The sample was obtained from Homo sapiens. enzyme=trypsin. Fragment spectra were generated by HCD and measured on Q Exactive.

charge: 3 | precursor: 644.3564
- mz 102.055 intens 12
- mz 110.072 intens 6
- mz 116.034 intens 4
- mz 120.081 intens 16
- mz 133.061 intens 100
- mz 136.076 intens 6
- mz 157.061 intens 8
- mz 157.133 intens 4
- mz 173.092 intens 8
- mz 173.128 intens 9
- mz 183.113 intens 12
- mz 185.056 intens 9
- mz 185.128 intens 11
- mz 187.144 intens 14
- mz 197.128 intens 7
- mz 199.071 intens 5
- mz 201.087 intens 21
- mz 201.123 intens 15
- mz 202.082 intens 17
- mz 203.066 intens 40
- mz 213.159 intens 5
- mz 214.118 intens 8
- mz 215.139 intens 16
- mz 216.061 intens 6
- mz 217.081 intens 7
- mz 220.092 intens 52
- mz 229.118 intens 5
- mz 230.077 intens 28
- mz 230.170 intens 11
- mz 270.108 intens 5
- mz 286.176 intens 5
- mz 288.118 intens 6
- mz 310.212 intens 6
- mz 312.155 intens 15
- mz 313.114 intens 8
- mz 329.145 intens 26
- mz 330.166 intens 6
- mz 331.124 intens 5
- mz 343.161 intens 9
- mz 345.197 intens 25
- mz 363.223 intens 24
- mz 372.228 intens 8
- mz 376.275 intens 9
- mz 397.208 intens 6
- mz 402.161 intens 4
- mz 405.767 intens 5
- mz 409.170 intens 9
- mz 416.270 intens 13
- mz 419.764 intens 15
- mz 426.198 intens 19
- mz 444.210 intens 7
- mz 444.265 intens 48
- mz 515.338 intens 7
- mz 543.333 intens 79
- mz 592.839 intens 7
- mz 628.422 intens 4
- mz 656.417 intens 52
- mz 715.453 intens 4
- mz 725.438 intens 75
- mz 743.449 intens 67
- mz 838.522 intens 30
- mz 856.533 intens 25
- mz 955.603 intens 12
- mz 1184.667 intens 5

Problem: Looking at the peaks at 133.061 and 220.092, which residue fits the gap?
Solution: It works out to 87.031, which fits serine (S) (residue mass 87.032).

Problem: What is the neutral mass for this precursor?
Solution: Evaluating 3 × (m/z − 1.00728) gives 1930.047 Da.

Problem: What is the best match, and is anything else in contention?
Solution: [TMT6plex]-DVVLSIVNDLTIAESN
Confidence: 99%
Runners-up: nothing close

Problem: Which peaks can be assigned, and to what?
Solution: 133.061 y1, 543.333 b3, 725.438 b5-H2O, 743.449 b5, 220.092 y2, 656.417 b4, 444.265 b2, 203.066 y2-NH3, 838.522 b6-H2O, 230.077 int ND, 329.145 int VND, 345.197 b1, 856.533 b6, 201.087 int AE, 202.082 y2-H2O, 215.139 int LT, 201.123 int LS, 312.155 int DLT-H2O, 187.144 int LT-CO, 416.270 a2, 102.055 immonium E, 183.113 int LS-H2O, 955.603 b7, 185.128 int IA, 230.170 whole tag, 343.161 int NDL, 173.128 int LS-CO, 173.092 int AE-CO, 214.118 int VN, 515.338 a3, 217.081 int ES, 197.128 int LT-H2O, 444.210 int NDLT, 288.118 int AES, 330.166 int DLT, 229.118 int DL, 199.071 int ES-H2O, 270.108 int AES-H2O, 286.176 int TIA, 1184.667 b9, 213.159 int VL, 331.124 y3-H2O, 116.034 y1-NH3, 715.453 a5, 157.133 int IA-CO, 628.422 a4, 402.161 y4-H2O

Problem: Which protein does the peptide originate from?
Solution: Collagen alpha-3(VI) chain (COL6A3, P12111), residues 2423 to 2438.